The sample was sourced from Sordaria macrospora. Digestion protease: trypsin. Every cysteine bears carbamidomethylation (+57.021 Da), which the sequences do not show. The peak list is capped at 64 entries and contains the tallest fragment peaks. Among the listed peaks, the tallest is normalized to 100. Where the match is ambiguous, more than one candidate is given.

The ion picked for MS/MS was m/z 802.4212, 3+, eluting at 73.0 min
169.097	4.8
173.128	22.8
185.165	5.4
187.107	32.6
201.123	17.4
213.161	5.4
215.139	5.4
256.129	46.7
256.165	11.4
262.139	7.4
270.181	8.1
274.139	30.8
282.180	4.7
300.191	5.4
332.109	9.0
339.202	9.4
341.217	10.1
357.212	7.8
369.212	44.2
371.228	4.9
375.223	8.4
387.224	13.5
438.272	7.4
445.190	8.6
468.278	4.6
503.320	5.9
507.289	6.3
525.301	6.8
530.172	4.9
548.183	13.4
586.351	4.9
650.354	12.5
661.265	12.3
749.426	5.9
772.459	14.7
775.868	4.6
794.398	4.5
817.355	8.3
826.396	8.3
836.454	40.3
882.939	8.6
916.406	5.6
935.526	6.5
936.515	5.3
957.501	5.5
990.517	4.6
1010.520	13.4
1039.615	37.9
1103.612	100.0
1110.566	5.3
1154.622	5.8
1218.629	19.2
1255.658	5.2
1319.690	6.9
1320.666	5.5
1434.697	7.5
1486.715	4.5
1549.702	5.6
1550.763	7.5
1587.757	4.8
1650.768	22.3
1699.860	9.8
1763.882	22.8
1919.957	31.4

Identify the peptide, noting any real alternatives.
SVSIVGVLTDDTDPAVSVM[Oxidation]KLDK, probability 0.99

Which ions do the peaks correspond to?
[(262.139, "y2 +DK"), (375.223, "y3 +L"), (503.320, "y4 +K"), (650.354, "y5 +M[Oxidation]"), (749.426, "y6 +V"), (836.454, "y7 +S"), (935.526, "y8 +V"), (1103.612, "y10 +PA"), (1218.629, "y11 +D"), (1319.690, "y12 +T"), (1434.697, "y13 +D"), (1650.768, "y15 +TD"), (1763.882, "y16 +L"), (1919.957, "y18 +GV"), (187.107, "b2 +SV"), (274.139, "b3 +S"), (387.224, "b4 +I"), (357.212, "y3-H2O"), (586.351, "y5-CH4SO"), (772.459, "y7-CH4SO"), (1039.615, "y10-CH4SO"), (169.097, "b2-H2O"), (256.129, "b3-H2O"), (369.212, "b4-H2O"), (468.278, "b5-H2O"), (525.301, "b6-H2O"), (173.128, "int. SI-CO"), (185.165, "int. IV-CO"), (201.123, "int. SI"), (213.161, "int. IV"), (215.139, "int. LT"), (256.165, "int. VGV"), (270.181, "int. IVG"), (282.180, "int. VSI-H2O"), (300.191, "int. VSI"), (332.109, "int. TDD"), (371.228, "int. GVLT"), (445.190, "int. LTDD")]

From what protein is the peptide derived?
26S proteasome regulatory subunit 4 homolog (SMACR_03926, A0A8S8ZW13), residues 175 to 197.

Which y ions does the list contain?
y2, y3, y4, y5, y6, y7, y8, y10, y11, y12, y13, y15, y16 and y18.

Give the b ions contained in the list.
b2, b3 and b4.